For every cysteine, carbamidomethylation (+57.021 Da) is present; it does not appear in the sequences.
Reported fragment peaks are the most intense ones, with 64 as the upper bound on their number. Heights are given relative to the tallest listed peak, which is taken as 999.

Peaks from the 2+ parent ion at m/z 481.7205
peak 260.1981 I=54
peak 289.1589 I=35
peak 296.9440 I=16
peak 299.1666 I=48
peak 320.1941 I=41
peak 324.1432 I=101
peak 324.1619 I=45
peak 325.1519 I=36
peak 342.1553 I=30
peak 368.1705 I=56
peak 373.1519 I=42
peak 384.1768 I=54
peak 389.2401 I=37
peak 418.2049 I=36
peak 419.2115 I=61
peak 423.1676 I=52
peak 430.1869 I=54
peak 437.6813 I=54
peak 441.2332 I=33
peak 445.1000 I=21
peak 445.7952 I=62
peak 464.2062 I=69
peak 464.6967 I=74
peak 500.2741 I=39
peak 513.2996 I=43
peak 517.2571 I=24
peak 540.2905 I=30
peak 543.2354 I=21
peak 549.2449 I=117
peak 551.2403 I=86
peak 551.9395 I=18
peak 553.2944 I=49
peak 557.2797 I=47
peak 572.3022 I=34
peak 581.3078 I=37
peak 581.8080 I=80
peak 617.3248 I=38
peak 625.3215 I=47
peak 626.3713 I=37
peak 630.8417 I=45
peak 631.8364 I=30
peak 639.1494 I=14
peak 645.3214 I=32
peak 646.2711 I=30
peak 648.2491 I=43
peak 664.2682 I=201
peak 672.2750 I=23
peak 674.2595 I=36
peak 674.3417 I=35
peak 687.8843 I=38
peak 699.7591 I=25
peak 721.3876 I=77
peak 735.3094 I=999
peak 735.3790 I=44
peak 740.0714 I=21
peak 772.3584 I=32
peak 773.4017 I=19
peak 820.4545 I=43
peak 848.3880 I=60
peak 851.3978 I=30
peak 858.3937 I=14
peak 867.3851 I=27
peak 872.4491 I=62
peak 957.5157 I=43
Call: NLADMENR (very high, 99%)
PTMs: none; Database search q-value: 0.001; Protein: TonB-linked outer membrane protein, SusC/RagA family (SAMN05444388_101374, A0A1M5GE35); Protein positions: 753-760; Organism: Flavobacterium johnsoniae; Order not fixed by the main ion series: N7-R8
Fragment matches:
peak 260.1981 I=54 "?"
peak 289.1589 I=35 "y2"
peak 296.9440 I=16 "?"
peak 299.1666 I=48 "b3"
peak 320.1941 I=41 "?"
peak 324.1432 I=101 "?"
peak 324.1619 I=45 "?"
peak 325.1519 I=36 "?"
peak 342.1553 I=30 "?"
peak 368.1705 I=56 "?"
peak 373.1519 I=42 "?"
peak 384.1768 I=54 "?"
peak 389.2401 I=37 "?"
peak 418.2049 I=36 "y3"
peak 419.2115 I=61 "?"
peak 423.1676 I=52 "?"
peak 430.1869 I=54 "?"
peak 437.6813 I=54 "?"
peak 441.2332 I=33 "?"
peak 445.1000 I=21 "?"
peak 445.7952 I=62 "?"
peak 464.2062 I=69 "?"
peak 464.6967 I=74 "?"
peak 500.2741 I=39 "?"
peak 513.2996 I=43 "?"
peak 517.2571 I=24 "?"
peak 540.2905 I=30 "?"
peak 543.2354 I=21 "?"
peak 549.2449 I=117 "y4"
peak 551.2403 I=86 "?"
peak 551.9395 I=18 "?"
peak 553.2944 I=49 "?"
peak 557.2797 I=47 "?"
peak 572.3022 I=34 "?"
peak 581.3078 I=37 "?"
peak 581.8080 I=80 "?"
peak 617.3248 I=38 "?"
peak 625.3215 I=47 "?"
peak 626.3713 I=37 "?"
peak 630.8417 I=45 "?"
peak 631.8364 I=30 "?"
peak 639.1494 I=14 "?"
peak 645.3214 I=32 "?"
peak 646.2711 I=30 "y5-H2O"
peak 648.2491 I=43 "?"
peak 664.2682 I=201 "y5"
peak 672.2750 I=23 "?"
peak 674.2595 I=36 "?"
peak 674.3417 I=35 "?"
peak 687.8843 I=38 "?"
peak 699.7591 I=25 "?"
peak 721.3876 I=77 "?"
peak 735.3094 I=999 "y6"
peak 735.3790 I=44 "?"
peak 740.0714 I=21 "?"
peak 772.3584 I=32 "?"
peak 773.4017 I=19 "?"
peak 820.4545 I=43 "?"
peak 848.3880 I=60 "y7"
peak 851.3978 I=30 "?"
peak 858.3937 I=14 "?"
peak 867.3851 I=27 "?"
peak 872.4491 I=62 "?"
peak 957.5157 I=43 "?"

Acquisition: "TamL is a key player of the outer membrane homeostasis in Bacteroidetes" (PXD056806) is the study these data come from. Organism of origin: Flavobacterium johnsoniae. The sample: medium: CYE medium. Cleavage enzyme: trypsin. The instrument in this experiment was timsTOF Pro.